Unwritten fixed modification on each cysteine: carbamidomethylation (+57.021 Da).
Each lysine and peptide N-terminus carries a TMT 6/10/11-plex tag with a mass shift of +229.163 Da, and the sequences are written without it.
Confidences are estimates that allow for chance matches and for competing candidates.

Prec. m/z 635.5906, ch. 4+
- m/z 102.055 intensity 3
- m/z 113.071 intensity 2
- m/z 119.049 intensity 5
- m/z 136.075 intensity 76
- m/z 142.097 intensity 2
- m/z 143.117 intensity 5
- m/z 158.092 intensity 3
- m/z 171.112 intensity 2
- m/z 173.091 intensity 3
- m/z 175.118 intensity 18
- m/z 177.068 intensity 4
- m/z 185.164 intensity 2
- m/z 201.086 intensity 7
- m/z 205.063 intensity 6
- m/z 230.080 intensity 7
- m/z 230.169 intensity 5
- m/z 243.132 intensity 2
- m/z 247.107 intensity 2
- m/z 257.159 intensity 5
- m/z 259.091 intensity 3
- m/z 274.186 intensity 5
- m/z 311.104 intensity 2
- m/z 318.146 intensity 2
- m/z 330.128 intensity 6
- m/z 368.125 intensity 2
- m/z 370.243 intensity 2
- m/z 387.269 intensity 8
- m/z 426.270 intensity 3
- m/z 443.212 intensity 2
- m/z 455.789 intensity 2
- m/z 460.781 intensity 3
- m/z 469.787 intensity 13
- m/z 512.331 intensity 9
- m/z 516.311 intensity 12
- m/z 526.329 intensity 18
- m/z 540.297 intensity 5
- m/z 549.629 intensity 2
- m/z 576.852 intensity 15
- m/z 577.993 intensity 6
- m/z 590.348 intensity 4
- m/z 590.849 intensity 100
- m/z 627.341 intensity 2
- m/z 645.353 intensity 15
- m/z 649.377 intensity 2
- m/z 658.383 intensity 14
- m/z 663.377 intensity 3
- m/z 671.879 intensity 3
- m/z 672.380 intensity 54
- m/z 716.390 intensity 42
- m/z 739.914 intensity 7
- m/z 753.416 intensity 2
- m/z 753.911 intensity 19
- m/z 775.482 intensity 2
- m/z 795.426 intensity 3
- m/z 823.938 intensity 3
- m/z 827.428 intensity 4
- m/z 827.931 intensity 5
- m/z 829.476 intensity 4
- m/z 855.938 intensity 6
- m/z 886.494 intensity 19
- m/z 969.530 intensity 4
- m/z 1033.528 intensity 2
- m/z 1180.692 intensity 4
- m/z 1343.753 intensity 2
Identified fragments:
102.055  immonium E
136.075  immonium Y
143.117  int(GL-CO)
158.092  y1-NH3
171.112  int(GL)
173.091  int(AE-CO)
175.118  y1
177.068  int(M(ox)G-CO)
201.086  int(AE)
205.063  int(M(ox)G)
230.169  tag ion
243.132  int(LE)
257.159  y2-NH3
259.091  int(EE)
274.186  y2
311.104  int(YM(ox))
318.146  int(M(ox)GL)
330.128  int(AEE)
368.125  int(YM(ox)G)
370.243  y3-NH3
387.269  y3
426.270  b3++
443.212  int(LAEE)
460.781  b4-H2O++
469.787  b4++
516.311  y4
526.329  b5++
590.849  b6++
627.341  y5-H2O
645.353  y5
663.377  b7-H2O++
672.380  b7++
716.390  y6
753.911  b8++
827.428  b9++
827.931  b9++ isotope
829.476  y7
855.938  b10++
886.494  y8
969.530  y9-CH4SO
1033.528  y9
1180.692  b6
1343.753  b7
Sequence: TKYSLEYYM(ox)GLAEELVR
Confidence: 0.99
PTMs: oxidation on M9
Chemical formula: C110[13C]8H185N23[15N]2O34S
Precursor neutral mass: 2538.333 Da
Order not shown by the fragments: T1-Y3

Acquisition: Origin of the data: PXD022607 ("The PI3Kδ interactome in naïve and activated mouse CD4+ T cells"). The analysed material came from Mus musculus. Sample details: material: CD4+ T cell blasts; extract: streptavidin affinity purification; mixed: p110δ-AviTag vs control pull-down, unstimulated vs TCR-stimulated. Digestion enzyme: trypsin. Measured on Q Exactive Plus (HCD).